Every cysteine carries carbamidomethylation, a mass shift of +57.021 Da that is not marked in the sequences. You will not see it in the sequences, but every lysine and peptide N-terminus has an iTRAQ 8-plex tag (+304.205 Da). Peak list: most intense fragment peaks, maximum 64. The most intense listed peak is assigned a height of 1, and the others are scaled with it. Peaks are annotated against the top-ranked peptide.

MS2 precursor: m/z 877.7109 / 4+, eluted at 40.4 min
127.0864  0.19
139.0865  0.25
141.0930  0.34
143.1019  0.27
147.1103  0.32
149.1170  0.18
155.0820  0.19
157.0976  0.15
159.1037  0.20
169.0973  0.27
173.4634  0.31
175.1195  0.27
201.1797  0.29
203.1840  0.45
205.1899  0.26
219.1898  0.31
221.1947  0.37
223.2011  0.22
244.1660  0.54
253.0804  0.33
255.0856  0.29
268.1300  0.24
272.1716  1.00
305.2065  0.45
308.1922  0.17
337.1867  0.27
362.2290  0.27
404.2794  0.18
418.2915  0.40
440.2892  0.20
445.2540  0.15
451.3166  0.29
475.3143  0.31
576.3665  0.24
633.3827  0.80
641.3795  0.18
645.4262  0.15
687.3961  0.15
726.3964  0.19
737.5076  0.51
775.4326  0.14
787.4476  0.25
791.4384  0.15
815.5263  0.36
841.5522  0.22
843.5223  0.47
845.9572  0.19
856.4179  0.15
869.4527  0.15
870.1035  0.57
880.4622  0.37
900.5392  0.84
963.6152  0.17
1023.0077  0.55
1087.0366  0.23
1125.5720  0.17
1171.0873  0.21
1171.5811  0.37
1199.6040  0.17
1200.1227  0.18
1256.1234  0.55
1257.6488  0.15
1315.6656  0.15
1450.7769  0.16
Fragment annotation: 175.1195: y(1), 726.3964: y(8), 880.4622: y(16)++, 1023.0077: y(19)++, 1087.0366: y(21)++, 1171.0873: y(23)++, 1199.6040: y(24)++, 1256.1234: y(25)++, 870.1035: y(26)+++, 362.2290: b(1), 475.3143: b(2), 576.3665: b(3), 633.3827: b(4), 843.5223: b(6), 900.5392: b(7), 815.5263: a(6), 268.1300: int(GPP[Oxidation]), 1171.5811: y(23)++ iso1
Potential peptides:
* GLTGPIGPP[Oxidation]GPAGAP[Oxidation]GDKGETGP[Oxidation]SGPAGPTGAR (prob. 25%)
Measured neutral mass: 3506.814 Da

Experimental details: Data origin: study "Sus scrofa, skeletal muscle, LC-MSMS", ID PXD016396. The sample comes from Sus scrofa domesticus. The sample: run type: fraction series; strain: Duroc x Landrace x Large White crossbred; material: longissimus dorsi skeletal muscle; multiplexed diets: control (1.31% lysine), lysine deficiency (0.83% lysine), lysine rescue, pooled reference; fraction: 14. Proteolysis was carried out with trypsin. Instrument: Orbitrap Fusion; fragmentation: HCD.